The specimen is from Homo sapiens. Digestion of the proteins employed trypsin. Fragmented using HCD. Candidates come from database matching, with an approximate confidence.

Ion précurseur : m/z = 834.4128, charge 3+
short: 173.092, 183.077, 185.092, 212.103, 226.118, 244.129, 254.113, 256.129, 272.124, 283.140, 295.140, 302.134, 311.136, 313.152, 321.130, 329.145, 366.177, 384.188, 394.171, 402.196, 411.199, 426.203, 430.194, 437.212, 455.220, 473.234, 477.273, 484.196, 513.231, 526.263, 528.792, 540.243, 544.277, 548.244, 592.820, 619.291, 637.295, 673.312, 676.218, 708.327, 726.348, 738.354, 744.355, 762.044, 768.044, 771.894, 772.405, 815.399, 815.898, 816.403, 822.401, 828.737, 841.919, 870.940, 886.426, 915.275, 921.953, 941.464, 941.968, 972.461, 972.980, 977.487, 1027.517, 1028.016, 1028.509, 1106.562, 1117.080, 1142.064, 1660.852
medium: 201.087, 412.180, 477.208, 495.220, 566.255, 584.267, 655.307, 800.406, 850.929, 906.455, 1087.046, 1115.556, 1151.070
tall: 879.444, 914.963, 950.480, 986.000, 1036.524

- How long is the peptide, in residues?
  Residue count: 25.

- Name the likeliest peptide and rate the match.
  1. EAAGTTAAAGTGGATEQPPRHREHK - 99%

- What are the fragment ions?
  528.792 [y8++] | 592.820 [y9++] | 771.894 [y13++] | 800.406 [y14++] | 850.929 [y15++] | 879.444 [y16++] | 914.963 [y17++] | 950.480 [y18++] | 986.000 [y19++] | 1036.524 [y20++] | 1087.046 [y21++] | 1115.556 [y22++] | 1151.070 [y23++] | 201.087 [b2] | 272.124 [b3] | 329.145 [b4] | 430.194 [b5] | 673.312 [b8] | 744.355 [b9] | 841.919 [y15-H2O++] | 870.940 [y16-NH3++] | 906.455 [y17-NH3++] | 941.464 [y18-H2O++] | 941.968 [y18-NH3++] | 977.487 [y19-NH3++] | 1027.517 [y20-H2O++] | 1028.016 [y20-NH3++] | 1106.562 [y22-H2O++] | 1142.064 [y23-H2O++] | 183.077 [b2-H2O] | 254.113 [b3-H2O] | 311.136 [b4-H2O] | 412.180 [b5-H2O] | 513.231 [b6-H2O] | 584.267 [b7-H2O] | 655.307 [b8-H2O] | 726.348 [b9-H2O] | 173.092 [a2] | 244.129 [a3] | 402.196 [a5] | 828.737 [precursor-NH3+++] | 226.118 [internal QP] | 302.134 [internal ATE] | 1028.509 [y20-NH3++ 13C]

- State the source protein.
  U4/U6.U5 tri-snRNP-associated protein 1 (SART1, O43290), residues 12 to 36.